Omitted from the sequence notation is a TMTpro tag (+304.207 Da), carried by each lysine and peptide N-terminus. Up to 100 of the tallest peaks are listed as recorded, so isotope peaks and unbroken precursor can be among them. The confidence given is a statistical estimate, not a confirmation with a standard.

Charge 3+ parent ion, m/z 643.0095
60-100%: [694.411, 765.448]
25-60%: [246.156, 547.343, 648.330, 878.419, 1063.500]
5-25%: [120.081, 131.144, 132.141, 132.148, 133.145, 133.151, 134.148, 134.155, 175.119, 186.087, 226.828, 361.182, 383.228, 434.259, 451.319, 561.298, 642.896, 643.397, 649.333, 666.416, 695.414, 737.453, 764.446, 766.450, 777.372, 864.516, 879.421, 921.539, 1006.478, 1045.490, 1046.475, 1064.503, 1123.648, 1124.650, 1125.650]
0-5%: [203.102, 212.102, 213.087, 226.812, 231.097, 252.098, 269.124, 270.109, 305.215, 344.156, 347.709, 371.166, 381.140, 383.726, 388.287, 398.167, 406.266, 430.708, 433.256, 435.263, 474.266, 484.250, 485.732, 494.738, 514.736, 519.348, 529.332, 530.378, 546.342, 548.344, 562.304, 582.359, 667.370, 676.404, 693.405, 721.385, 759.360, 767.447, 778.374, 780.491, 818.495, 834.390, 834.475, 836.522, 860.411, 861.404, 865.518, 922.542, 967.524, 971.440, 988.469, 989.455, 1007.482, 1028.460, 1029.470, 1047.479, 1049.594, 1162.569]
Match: ELFAVGQTESSLDAR [99%]
Elemental formula: C77[13C]7H136N20[15N]2O29 | Calculated mass: 1926.0019 Da | Precursor error: +2.5 ppm | Explained intensity: 83% | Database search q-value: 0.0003 | Source protein: Chromosome partition protein Smc (smc, Q6MNS9) | Position in protein: 390-404 | Protein's organism: Bdellovibrio bacteriovorus | Precursor neutral mass: 1926.007 Da
Fragment annotation:
| m/z | ion |
|---|---|
| 175.119 | y1 +R |
| 246.156 | y2 +A |
| 361.182 | y3 +D |
| 474.266 | y4 +L |
| 561.298 | y5 +S |
| 648.330 | y6 +S |
| 777.372 | y7 +E |
| 878.419 | y8 +T |
| 1006.478 | y9 +Q |
| 1063.500 | y10 +G |
| 1162.569 | y11 +V |
| 434.259 | b1 +E |
| 547.343 | b2 +L |
| 694.411 | b3 +F |
| 765.448 | b4 +A |
| 864.516 | b5 +V |
| 921.539 | b6 +G |
| 1049.594 | b7 +Q |
| 344.156 | y3-NH3 |
| 759.360 | y7-H2O |
| 860.411 | y8-H2O |
| 430.708 | y8-H2O++ |
| 988.469 | y9-H2O |
| 989.455 | y9-NH3 |
| 494.738 | y9-H2O++ |
| 1045.490 | y10-H2O |
| 1046.475 | y10-NH3 |
| 529.332 | b2-H2O |
| 676.404 | b3-H2O |
| 406.266 | a1 |
| 519.348 | a2 |
| 666.416 | a3 |
| 737.453 | a4 |
| 836.522 | a5 |
| 186.087 | GQ internal |
| 203.102 | TE-CO internal |
| 213.087 | TE-H2O internal |
| 231.097 | TE internal |
| 120.081 | immonium F |
| 305.215 | whole tag |
| 131.144 | reporter ion |
| 132.141 | reporter ion |
| 132.148 | reporter ion |
| 133.145 | reporter ion |
| 133.151 | reporter ion |
| 134.148 | reporter ion |
| 134.155 | reporter ion |
| 435.263 | b1 M+1 |
| 548.344 | b2 M+1 |
| 562.304 | y5 M+1 |
| 649.333 | y6 M+1 |
| 695.414 | b3 M+1 |
| 766.450 | b4 M+1 |
| 767.447 | b4 M+2 |
| 778.374 | y7 M+1 |
| 865.518 | b5 M+1 |
| 879.421 | y8 M+1 |
| 922.542 | b6 M+1 |
| 1007.482 | y9 M+1 |
| 1047.479 | y10-NH3 M+1 |
| 1064.503 | y10 M+1 |

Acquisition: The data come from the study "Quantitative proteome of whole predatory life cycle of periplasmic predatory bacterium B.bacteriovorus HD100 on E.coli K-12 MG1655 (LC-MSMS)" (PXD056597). Sample: Bdellovibrio bacteriovorus HD100. Recorded for this sample: strain: HD100 and K-12 MG1655; material: cell pellet; genotype: wild type; medium: Ca/HEPES buffer. Enzyme used for proteolysis: trypsin. Mass spectrometer: Orbitrap Fusion Lumos.